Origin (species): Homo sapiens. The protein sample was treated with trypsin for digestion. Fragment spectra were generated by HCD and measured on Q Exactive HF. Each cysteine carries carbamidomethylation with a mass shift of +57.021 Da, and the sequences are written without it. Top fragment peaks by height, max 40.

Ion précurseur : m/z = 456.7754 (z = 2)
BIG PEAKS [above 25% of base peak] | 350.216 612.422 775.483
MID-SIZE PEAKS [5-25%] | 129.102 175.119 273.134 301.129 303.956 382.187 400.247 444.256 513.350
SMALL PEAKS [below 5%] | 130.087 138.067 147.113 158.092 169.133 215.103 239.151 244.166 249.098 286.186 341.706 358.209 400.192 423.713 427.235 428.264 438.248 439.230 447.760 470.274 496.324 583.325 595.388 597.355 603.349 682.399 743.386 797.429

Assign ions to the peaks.
175.119,y1 +R
513.350,y4 +PIK
612.422,y5 +V
775.483,y6 +Y
301.129,b2 +HY
400.192,b3 +V
158.092,y1-NH3
286.186,y2-NH3
496.324,y4-NH3
595.388,y5-NH3
382.187,b3-H2O
273.134,a2

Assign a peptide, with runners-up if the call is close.
HYVPIKR
Estimated confidence: fairly confident

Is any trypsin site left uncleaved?
The number of missed sites is 1: after K6.

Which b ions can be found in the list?
b2 and b3.